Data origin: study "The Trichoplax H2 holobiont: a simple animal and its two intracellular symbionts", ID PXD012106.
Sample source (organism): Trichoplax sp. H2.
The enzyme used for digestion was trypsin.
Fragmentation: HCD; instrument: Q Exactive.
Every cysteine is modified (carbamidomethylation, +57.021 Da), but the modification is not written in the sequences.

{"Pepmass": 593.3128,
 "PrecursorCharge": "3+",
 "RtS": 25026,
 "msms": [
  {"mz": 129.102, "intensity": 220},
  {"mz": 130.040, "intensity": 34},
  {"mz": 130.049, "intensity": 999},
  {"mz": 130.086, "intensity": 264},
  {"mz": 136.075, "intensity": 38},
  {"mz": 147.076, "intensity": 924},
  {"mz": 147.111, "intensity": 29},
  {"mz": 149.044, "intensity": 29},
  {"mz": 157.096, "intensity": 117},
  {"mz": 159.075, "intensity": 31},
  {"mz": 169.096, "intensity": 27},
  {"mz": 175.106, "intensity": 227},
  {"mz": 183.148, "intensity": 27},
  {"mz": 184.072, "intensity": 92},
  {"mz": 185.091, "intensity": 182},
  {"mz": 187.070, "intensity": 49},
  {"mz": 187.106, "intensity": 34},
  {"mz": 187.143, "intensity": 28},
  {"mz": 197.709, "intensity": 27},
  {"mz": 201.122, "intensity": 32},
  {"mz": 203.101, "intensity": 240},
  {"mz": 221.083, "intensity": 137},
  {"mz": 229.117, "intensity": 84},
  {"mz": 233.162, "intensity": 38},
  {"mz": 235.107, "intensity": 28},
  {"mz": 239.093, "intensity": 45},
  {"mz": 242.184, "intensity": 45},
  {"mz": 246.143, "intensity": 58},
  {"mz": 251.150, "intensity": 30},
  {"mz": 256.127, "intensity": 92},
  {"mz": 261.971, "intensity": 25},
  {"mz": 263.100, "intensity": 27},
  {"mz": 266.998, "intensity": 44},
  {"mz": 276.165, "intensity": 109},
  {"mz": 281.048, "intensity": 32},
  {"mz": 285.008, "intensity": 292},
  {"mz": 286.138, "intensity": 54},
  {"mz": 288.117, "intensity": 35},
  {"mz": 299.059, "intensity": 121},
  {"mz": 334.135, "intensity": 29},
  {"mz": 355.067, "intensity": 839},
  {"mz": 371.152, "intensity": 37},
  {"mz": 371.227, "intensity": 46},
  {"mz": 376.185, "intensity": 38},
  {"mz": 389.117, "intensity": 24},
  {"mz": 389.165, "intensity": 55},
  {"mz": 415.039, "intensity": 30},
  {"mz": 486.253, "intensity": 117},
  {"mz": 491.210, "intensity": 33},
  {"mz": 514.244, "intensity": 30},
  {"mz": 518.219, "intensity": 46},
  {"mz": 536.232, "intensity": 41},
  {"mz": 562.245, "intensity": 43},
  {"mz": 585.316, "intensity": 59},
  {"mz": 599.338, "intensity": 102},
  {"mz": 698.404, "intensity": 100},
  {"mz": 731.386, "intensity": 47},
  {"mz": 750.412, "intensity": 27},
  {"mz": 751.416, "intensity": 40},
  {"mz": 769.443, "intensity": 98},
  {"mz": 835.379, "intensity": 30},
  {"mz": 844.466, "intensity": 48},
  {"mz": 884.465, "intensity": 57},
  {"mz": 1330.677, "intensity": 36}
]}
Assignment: TTADFIDAVIKEIDVQ
Match probability: 99%
Formula: C79H128N18O28
Calculated mass: 1776.9145 Da
Mass error: +1.1 ppm
Matched intensity: 52%
Backbone bonds with an ion: 8 of 15
Protein: Isopropylmalate dehydrogenase-like domain-containing protein (TRIADDRAFT_63943, B3RY01)
Stretches of unproven order: A3-D4, I6-A8, K11-D14
Identified fragments: 147.076: y1, 246.143: y2, 731.386: y6, 844.466: y7, 203.101: b2, 389.165: b4, 536.232: b5, 835.379: b8, 130.049: y1-NH3, 229.117: y2-NH3, 185.091: b2-H2O, 256.127: b3-H2O, 371.152: b4-H2O, 518.219: b5-H2O, 175.106: a2, 159.075: int(AD-CO), 187.070: int(AD), 235.107: int(DF-CO), 242.184: int(IK), 263.100: int(DF), 286.138: int(DAV), 288.117: int(TAD), 334.135: int(ADF), 371.227: int(IKE), 376.185: int(DFI), 486.253: int(KEID), 491.210: int(DFID)